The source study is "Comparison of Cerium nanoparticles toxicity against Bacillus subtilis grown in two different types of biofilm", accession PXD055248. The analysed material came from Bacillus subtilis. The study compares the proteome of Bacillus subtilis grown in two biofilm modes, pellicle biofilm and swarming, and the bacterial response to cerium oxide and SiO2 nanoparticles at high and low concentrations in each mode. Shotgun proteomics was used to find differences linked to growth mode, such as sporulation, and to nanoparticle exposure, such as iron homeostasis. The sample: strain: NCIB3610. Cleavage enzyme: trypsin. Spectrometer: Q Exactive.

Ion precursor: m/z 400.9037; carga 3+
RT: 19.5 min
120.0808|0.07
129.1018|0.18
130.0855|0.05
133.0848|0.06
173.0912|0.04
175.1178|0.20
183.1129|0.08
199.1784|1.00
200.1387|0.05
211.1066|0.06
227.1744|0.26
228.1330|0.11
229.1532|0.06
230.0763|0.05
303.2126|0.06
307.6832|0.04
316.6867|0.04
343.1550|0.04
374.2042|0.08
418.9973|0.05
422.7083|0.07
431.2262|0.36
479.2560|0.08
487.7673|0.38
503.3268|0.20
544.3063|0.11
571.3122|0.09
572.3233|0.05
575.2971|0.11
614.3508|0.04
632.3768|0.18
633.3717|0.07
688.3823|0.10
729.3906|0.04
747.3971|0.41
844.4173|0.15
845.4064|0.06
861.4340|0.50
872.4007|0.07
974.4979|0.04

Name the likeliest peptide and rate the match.
- ILLNDETVKR (0.99)

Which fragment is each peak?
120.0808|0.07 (?)
129.1018|0.18 (?)
130.0855|0.05 (?)
133.0848|0.06 (?)
173.0912|0.04 (?)
175.1178|0.20 (y1+)
183.1129|0.08 (?)
199.1784|1.00 (a2+)
200.1387|0.05 (internal-LN-CO)
211.1066|0.06 (?)
227.1744|0.26 (b2+)
228.1330|0.11 (internal-LN)
229.1532|0.06 (?)
230.0763|0.05 (internal-ND)
303.2126|0.06 (y2+)
307.6832|0.04 (y5-H2O++)
316.6867|0.04 (y5++)
343.1550|0.04 (?)
374.2042|0.08 (y6++)
418.9973|0.05 (?)
422.7083|0.07 (y7-NH3++)
431.2262|0.36 (y7++)
479.2560|0.08 (y8-NH3++)
487.7673|0.38 (y8++)
503.3268|0.20 (y4+)
544.3063|0.11 (y9++)
571.3122|0.09 (?)
572.3233|0.05 (?)
575.2971|0.11 (?)
614.3508|0.04 (y5-H2O+)
632.3768|0.18 (y5+)
633.3717|0.07 (?)
688.3823|0.10 (?)
729.3906|0.04 (y6-H2O+)
747.3971|0.41 (y6+)
844.4173|0.15 (y7-NH3+)
845.4064|0.06 (?)
861.4340|0.50 (y7+)
872.4007|0.07 (?)
974.4979|0.04 (?)